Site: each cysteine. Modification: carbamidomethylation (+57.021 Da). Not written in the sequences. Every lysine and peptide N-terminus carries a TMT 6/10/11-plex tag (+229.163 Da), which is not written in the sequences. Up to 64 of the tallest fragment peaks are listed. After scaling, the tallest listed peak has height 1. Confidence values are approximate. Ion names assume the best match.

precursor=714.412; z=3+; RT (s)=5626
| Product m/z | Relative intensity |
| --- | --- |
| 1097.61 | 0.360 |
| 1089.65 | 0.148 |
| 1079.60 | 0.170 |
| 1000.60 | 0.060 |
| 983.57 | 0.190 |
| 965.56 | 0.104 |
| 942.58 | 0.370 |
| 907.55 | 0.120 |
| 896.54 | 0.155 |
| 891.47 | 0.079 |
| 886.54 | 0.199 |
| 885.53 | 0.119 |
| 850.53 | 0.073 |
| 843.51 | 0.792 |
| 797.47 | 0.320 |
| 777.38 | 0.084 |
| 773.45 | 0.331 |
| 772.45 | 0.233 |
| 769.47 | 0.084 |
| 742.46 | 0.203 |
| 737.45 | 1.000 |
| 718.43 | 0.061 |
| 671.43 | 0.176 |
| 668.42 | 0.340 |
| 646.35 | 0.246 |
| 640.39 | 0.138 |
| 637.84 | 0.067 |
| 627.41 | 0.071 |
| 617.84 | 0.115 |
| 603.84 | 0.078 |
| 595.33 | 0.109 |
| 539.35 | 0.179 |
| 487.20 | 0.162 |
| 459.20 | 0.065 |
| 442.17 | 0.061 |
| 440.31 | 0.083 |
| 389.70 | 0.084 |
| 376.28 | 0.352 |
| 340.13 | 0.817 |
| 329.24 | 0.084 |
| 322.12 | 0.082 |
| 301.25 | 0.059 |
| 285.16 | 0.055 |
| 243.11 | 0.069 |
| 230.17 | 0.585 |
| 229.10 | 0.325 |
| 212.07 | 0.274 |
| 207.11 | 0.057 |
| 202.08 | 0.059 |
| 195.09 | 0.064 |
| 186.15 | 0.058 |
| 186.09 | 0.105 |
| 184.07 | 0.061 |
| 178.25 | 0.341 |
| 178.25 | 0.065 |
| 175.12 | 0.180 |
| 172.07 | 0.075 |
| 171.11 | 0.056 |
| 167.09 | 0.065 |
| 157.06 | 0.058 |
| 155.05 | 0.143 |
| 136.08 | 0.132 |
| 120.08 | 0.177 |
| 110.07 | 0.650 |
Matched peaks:
- 376.28: y1 +K
- 539.35: y2 +Y
- 640.39: y3 +T
- 737.45: y4 +P
- 850.53: y5 +I
- 907.55: y6 +G
- 440.31: b2 +PI
- 668.42: b4 +LD
- 797.47: b5 +E
- 896.54: b6 +V
- 983.57: b7 +S
- 1097.61: b8 +N
- 617.84: b9 2+ +H
- 646.35: b10 2+ +G
- 965.56: b7-H2O
- 1079.60: b8-H2O
- 637.84: b10-NH3 2+
- 769.47: a5
- 110.07: H immonium
- 136.08: Y immonium
- 230.17: cleaved tag
First choice: PILDEVSNHGIPTYK
Confidence: 99%
Close rivals: none
PTMs: only the fixed ones | Monoisotopic mass: 2140.1934 Da | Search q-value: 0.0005 | Order not shown by the fragments: P1-I2, L3-D4

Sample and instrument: This sample is of Desulfitobacterium hafniense DCB-2 origin. Cleaved with trypsin. Mass spectrometer Orbitrap Fusion Lumos, fragmentation HCD.